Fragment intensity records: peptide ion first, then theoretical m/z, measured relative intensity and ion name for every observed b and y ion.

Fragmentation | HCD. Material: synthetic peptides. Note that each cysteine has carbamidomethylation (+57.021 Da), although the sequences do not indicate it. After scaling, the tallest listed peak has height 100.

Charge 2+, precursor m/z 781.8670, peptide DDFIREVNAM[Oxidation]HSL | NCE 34
• 110.071: 100 (imm(H))
• 132.102: 3 (y1)
• 219.134: 6 (y2)
• 231.061: 5 (b2)
• 356.193: 28 (y3)
• 378.130: 11 (b3)
• 388.682: 1 (b6 2+)
• 438.217: 1 (b7 2+)
• 491.214: 2 (b4)
• 495.238: 6 (b8 2+)
• 503.228: 3 (y4)
• 530.757: 9 (b9 2+)
• 574.265: 2 (y5)
• 604.274: 1 (b10 2+)
• 647.315: 4 (b5)
• 666.840: 4 (y11 2+)
• 672.804: 6 (b11 2+)
• 688.308: 2 (y6)
• 716.320: 7 (b12 2+)
• 724.354: 1 (y12 2+)
• 776.357: 6 (b6)
• 875.426: 10 (b7)
• 989.469: 16 (b8)
• 1060.506: 28 (b9)
• 1072.520: 1 (y9)
• 1207.541: 22 (b10)

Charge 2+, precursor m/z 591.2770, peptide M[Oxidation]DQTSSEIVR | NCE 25
• 175.119: 26 (y1)
• 263.070: 61 (b2)
• 274.187: 26 (y2)
• 345.693: 1 (y6 2+)
• 387.271: 20 (y3)
• 391.128: 61 (b3)
• 396.217: 1 (y7 2+)
• 460.246: 8 (y8 2+)
• 492.176: 29 (b4)
• 516.314: 15 (y4)
• 517.759: 1 (y9 2+)
• 579.208: 5 (b5)
• 603.346: 46 (y5)
• 666.240: 1 (b6)
• 690.378: 87 (y6)
• 791.426: 100 (y7)
• 795.283: 3 (b7)
• 908.367: 3 (b8)
• 919.484: 41 (y8)
• 1007.435: 3 (b9)
• 1034.511: 16 (y9)

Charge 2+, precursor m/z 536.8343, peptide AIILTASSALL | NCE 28
• 132.102: 100 (y1)
• 185.128: 48 (b2)
• 245.186: 53 (y2)
• 298.213: 45 (b3)
• 411.297: 13 (b4)
• 512.344: 9 (b5)
• 561.324: 4 (y6)
• 583.381: 9 (b6)
• 662.372: 10 (y7)
• 670.413: 14 (b7)
• 757.445: 9 (b8)
• 775.456: 11 (y8)
• 828.483: 25 (b9)
• 941.567: 13 (b10)

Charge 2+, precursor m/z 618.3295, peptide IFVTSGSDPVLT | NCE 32
• 120.066: 54 (y1)
• 233.150: 56 (y2)
• 261.160: 100 (b2)
• 360.228: 25 (b3)
• 429.271: 16 (y4)
• 461.276: 20 (b4)
• 548.308: 6 (b5)
• 605.329: 7 (b6)
• 692.361: 5 (b7)
• 807.388: 79 (b8)
• 904.441: 23 (b9)
• 975.499: 8 (y10)
• 1003.509: 50 (b10)